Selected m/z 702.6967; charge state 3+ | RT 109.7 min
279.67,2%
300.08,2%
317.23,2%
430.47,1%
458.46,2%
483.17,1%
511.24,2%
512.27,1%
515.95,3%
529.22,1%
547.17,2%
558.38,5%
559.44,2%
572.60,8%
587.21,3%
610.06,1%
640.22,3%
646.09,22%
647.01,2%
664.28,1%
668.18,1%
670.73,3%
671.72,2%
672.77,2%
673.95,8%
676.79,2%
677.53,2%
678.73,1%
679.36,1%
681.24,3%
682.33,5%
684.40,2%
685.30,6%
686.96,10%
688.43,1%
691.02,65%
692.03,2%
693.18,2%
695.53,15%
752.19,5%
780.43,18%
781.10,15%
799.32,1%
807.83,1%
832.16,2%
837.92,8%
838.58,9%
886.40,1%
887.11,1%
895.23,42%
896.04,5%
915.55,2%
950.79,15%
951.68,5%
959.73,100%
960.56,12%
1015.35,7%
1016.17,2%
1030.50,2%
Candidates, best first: {"STENDGIVFLDEIDKIAAR": "very strong"}
Modified residues: none; Calculated monoisotopic mass: 2105.0641 Da; Bond coverage: 11 of 18; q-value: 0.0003; Precursor neutral mass: 2105.068 Da; Order taken from the database: D11-D14, K15-R19
Peak assignments: 558.38 y5 | 279.67 y5^2 | 515.95 y9^2 | 572.60 y10^2 | 646.09 y11^2 | 695.53 y12^2 | 752.19 y13^2 | 780.43 y14^2 | 837.92 y15^2 | 895.23 y16^2 | 959.73 y17^2 | 640.22 y17^3 | 673.95 y18^3 | 547.17 b5 | 950.79 y17-H2O^2 | 559.44 y5 iso1

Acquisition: Peptides were produced with trypsin as the protease. Mass spectrometer: LTQ Orbitrap. Fragmentation method: CID. Low-resolution MS/MS; allow 0.5 m/z on fragment masses.